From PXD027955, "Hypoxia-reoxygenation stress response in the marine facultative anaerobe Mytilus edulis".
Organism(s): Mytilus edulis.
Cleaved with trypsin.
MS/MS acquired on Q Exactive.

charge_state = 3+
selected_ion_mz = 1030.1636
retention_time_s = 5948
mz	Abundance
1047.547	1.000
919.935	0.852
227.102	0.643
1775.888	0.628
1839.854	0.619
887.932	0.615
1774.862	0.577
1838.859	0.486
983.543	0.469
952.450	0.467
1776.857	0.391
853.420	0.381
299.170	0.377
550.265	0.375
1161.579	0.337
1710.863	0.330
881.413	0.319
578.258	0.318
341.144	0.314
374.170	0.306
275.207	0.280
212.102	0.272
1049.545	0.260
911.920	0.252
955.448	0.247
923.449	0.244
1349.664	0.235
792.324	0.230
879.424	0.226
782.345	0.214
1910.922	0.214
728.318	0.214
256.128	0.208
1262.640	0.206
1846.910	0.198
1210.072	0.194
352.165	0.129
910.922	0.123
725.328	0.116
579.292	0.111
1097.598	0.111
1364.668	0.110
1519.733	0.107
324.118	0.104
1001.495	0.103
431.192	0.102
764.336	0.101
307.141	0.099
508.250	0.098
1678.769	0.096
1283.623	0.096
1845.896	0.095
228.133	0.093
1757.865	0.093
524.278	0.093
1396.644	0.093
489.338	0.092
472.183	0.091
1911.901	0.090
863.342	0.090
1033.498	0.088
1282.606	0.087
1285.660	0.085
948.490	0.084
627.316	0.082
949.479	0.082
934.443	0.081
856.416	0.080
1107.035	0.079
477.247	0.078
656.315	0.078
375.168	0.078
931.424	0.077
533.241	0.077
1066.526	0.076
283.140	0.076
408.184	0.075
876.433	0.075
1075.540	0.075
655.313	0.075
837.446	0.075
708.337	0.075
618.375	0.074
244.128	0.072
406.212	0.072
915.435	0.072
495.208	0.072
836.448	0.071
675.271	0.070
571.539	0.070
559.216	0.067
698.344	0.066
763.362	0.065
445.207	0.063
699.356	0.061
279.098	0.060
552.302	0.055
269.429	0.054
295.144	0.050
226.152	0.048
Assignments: 228.133 [int. GVA], 256.128 [int. PGT], 275.207 [y2], 283.140 [int. PNA], 299.170 [b3], 341.144 [int. NPE], 352.165 [int. FGF], 374.170 [int. PEF], 431.192 [int. PEFG], 489.338 [y4], 524.278 [y9 2+], 559.216 [int. PNAM[Oxidation]E], 578.258 [int. PEFGF], 618.375 [y5], 655.313 [b6-NH3], 725.328 [int. PEFGFF], 836.448 [y7], 837.446 [y7 isotope], 876.433 [b8], 887.932 [y17-CH4SO 2+], 910.922 [y17-H2O 2+], 919.935 [y17 2+], 923.449 [y18-CH4SO 2+], 955.448 [y18 2+], 983.543 [y9-CH4SO], 1001.495 [y20-CH4SO 2+], 1033.498 [y20 2+], 1047.547 [y9], 1097.598 [y10-CH4SO], 1107.035 [y21 2+], 1161.579 [y10], 1262.640 [y11], 1282.606 [y24 2+], 1349.664 [y12], 1519.733 [y14-CH4SO], 1774.862 [y17-CH4SO], 1838.859 [y17], 1839.854 [y17 isotope], 1845.896 [y18-CH4SO], 1846.910 [y18-CH4SO isotope]
Suggested sequence: AINPEFGFFGVAPGTSM[Oxidation]STNPNAM[Oxidation]ETIKK (very high)
Bond coverage: 14 of 28
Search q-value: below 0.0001
Protein's organism: Mytilus edulis
Precursor neutral mass: 3087.469 Da
Order not shown by the fragments: A1-N3, P4-E5, F6-F8, G10-V11, P13-M17, P21-N22, A23-M24, T26-I27